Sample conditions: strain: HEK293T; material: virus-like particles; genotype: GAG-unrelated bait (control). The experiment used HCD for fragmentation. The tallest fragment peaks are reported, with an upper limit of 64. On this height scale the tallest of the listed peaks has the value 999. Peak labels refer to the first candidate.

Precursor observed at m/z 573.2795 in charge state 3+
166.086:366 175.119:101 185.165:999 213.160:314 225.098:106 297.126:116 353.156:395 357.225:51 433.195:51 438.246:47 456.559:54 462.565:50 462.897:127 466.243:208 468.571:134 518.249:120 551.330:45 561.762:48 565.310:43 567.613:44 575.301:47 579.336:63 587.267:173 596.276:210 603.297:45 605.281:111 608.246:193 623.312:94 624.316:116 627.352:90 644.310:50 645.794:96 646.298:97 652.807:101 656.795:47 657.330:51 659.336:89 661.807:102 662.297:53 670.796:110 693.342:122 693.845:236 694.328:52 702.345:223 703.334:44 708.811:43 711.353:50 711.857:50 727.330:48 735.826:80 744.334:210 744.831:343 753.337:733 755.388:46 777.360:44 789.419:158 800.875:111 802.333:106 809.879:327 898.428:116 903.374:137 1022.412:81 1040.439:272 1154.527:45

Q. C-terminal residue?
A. Phenylalanine (F)

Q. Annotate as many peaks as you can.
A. 166.09 is y1 +F | 297.13 is y2 +M | 608.25 is y5 +HSS | 802.33 is y7 +GH | 903.37 is y8 +T | 1040.44 is y9 +H | 645.79 is y11++ +HI | 753.34 is y13++ +TN | 809.88 is y14++ +L | 213.16 is b2 +VL | 565.31 is b5 +TNH | 624.32 is b11++ | 711.35 is b13++ +SS | 1022.41 is y9-H2O | 744.33 is y13-H2O++ | 744.83 is y13-NH3++ | 800.88 is y14-H2O++ | 702.35 is b13-H2O++ | 185.17 is a2 | 225.10 is internal-HS | 353.16 is internal-TNH | 433.20 is internal-HTGH | 466.24 is internal-LTNH | 646.30 is y11++ iso1 | 711.86 is b13++ iso1

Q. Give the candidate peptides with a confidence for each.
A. VLTNHIHTGHHSSMF
Est. probability: 99%